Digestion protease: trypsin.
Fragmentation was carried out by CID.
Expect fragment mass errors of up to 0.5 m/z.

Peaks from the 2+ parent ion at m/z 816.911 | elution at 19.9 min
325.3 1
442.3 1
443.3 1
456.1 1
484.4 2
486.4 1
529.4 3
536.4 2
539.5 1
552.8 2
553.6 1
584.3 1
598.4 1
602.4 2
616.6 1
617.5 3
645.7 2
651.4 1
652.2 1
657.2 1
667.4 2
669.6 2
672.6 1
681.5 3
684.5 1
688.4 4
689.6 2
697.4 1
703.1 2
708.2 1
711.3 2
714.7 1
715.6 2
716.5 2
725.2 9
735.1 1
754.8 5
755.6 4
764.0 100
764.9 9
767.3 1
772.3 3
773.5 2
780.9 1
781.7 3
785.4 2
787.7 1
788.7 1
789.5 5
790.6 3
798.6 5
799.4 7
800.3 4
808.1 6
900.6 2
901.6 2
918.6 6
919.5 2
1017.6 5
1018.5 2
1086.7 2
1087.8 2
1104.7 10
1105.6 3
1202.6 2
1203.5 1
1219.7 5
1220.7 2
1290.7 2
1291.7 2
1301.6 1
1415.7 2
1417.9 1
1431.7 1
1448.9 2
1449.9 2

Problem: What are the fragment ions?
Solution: 529.4 b6; 552.8 y10(2+); 617.5 y5; 681.5 y13(2+); 688.4 y6; 689.6 y6 13C; 725.2 y14(2+); 781.7 y15(2+); 789.5 y7; 790.6 y7 13C; 808.1 prec-H2O(2+); 900.6 y8-H2O; 901.6 y8-NH3; 918.6 y8; 919.5 y8 13C; 1017.6 y9; 1018.5 y9 13C; 1104.7 y10; 1105.6 y10 13C; 1219.7 y11; 1220.7 y11 13C; 1448.9 y14; 1449.9 y14 13C

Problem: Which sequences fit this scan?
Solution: ALSAADSVETARENAK, probability 0.99

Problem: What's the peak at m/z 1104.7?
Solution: The annotation at m/z 1104.7 is y10, which stands for the last 10 residues (SVETARENAK), charge 1+.

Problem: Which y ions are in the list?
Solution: y5, y6, y7, y8, y9, y10, y11, y13, y14 and y15.